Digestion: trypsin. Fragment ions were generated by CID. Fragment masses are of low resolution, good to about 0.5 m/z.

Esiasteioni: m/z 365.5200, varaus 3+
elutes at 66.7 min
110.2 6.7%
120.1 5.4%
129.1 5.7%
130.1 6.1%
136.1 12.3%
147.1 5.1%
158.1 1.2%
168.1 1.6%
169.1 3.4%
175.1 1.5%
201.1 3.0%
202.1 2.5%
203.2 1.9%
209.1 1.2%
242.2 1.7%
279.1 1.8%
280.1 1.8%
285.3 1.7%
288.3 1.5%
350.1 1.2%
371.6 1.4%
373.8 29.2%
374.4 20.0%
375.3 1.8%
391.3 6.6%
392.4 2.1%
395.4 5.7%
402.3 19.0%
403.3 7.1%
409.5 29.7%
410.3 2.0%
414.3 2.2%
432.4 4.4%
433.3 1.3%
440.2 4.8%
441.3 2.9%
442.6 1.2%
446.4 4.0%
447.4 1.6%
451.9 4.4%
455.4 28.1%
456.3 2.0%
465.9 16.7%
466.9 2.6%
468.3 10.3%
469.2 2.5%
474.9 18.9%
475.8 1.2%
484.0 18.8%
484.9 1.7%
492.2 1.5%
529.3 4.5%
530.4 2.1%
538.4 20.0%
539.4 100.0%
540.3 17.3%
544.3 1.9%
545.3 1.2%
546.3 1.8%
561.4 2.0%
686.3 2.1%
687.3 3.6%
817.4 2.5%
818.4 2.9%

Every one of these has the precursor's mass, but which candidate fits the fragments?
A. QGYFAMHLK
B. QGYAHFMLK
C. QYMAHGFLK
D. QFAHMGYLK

Choice B (QGYAHFMLK). Compare the matched b and y ions: 6 for A, 9 for B, 5 for C and 7 for D.

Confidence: 99%
Peak labels:
147.1	y1 +K
391.3	y3 +ML
538.4	y4 +F
373.8	y6^2 +AH
455.4	y7^2 +Y
484.0	y8^2 +G
474.9	b8^2
130.1	y1-NH3
169.1	b2-NH3
402.3	b4-H2O
539.4	b5-H2O
686.3	b6-H2O
817.4	b7-H2O
409.5	b7-H2O^2
465.9	b8-H2O^2
110.2	Imm-H
120.1	Imm-F
136.1	Imm-Y
392.4	y3 M+1
403.3	b4-H2O M+1
540.3	b5-H2O M+1